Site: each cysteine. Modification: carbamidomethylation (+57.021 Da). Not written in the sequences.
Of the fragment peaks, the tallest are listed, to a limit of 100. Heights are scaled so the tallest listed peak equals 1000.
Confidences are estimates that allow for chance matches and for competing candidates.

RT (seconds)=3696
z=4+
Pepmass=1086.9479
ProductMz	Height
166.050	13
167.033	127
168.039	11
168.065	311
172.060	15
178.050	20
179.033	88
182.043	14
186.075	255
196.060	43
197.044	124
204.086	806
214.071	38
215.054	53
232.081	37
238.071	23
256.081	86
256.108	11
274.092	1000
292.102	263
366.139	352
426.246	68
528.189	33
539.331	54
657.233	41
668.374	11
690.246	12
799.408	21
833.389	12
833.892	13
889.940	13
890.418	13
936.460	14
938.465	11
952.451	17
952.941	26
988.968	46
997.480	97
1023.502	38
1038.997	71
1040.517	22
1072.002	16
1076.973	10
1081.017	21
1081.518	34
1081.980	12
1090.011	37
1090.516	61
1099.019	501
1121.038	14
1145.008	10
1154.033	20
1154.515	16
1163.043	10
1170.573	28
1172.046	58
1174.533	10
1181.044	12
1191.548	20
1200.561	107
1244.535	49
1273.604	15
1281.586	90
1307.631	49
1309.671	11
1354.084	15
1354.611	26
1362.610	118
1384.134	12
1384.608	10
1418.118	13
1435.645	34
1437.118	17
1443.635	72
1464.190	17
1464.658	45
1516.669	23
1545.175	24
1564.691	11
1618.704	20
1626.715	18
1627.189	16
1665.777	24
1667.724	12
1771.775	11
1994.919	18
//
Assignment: TN[Glycan:HexNAc4Hex5Fuc1NeuAc2]ITQEHFSHMELPGPR
Certainty: high
Alternative assignments: nothing close
Mods: an N-glycan of composition HexNAc4Hex5Fuc1NeuAc2 on N2 | Chemical formula: C176H278N32O92S | Calculated monoisotopic mass: 4343.7779 Da | Precursor mass error: -3.6 ppm | Matched intensity: 73% | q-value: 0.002 | Residues the ladder does not order: T1-N2, I3-E6, S9-H10, G15-R17
Assigned peaks: {"168.065": "ox HexNAc-2H2O", "186.075": "ox HexNAc-H2O", "204.086": "ox HexNAc", "274.092": "ox NeuAc-H2O", "292.102": "ox NeuAc", "366.139": "ox HexHexNAc", "426.246": "y4", "528.189": "ox Hex2HexNAc", "539.331": "y5", "657.233": "ox HexHexNAcNeuAc", "668.374": "y6", "799.408": "y7", "833.389": "b14^2", "833.892": "b14^2 13C", "889.940": "y15^2", "997.480": "Y0^2", "1023.502": "y9", "1099.019": "Y1^2", "1170.573": "y10", "1172.046": "Y1+Fuc^2", "1200.561": "Y2^2", "1273.604": "Y2+Fuc^2", "1281.586": "Y3^2", "1307.631": "y11", "1362.610": "Y4^2", "1443.635": "Y5^2", "1665.777": "b14"}

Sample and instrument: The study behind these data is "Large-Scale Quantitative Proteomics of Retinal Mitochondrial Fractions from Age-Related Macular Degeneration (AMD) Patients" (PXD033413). organism=Homo sapiens. Sample conditions: material: retinal pigment epithelium, organelle-enriched fraction; clinical group: early AMD (Minnesota Grading System stage 2). Proteolytic enzyme: trypsin. Measurements were performed with Orbitrap Fusion Lumos as the instrument.